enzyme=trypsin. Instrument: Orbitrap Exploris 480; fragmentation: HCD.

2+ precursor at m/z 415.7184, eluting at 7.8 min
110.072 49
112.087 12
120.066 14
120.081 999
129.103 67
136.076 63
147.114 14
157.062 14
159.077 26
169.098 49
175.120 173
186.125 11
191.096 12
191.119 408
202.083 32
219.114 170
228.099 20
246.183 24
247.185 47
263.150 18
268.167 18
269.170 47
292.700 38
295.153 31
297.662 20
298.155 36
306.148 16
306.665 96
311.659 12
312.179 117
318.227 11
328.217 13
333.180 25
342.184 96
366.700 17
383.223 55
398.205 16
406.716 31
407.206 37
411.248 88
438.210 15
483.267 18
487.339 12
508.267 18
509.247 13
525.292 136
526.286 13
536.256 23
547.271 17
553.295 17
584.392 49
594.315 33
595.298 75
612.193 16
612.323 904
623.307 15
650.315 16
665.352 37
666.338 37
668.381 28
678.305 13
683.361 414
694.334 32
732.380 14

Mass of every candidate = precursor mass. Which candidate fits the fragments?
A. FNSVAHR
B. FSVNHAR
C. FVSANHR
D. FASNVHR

Answer: D

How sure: 0.99
Ion assignments: 175.120 y1+, 312.179 y2+, 411.248 y3+, 525.292 y4+, 263.150 y4++, 612.323 y5+, 306.665 y5++, 683.361 y6+, 342.184 y6++, 219.114 b2+, 306.148 b3+, 295.153 y2-NH3+, 508.267 y4-NH3+, 594.315 y5-H2O+, 595.298 y5-NH3+, 297.662 y5-H2O++, 298.155 y5-NH3++, 665.352 y6-H2O+, 666.338 y6-NH3+, 333.180 y6-H2O++, 191.119 a2+, 406.716 parent-H2O++, 407.206 parent-NH3++, 159.077 internal AS, 202.083 internal SN, 438.210 internal SNVH, 110.072 imm(H), 112.087 imm(R-NH3), 120.081 imm(F)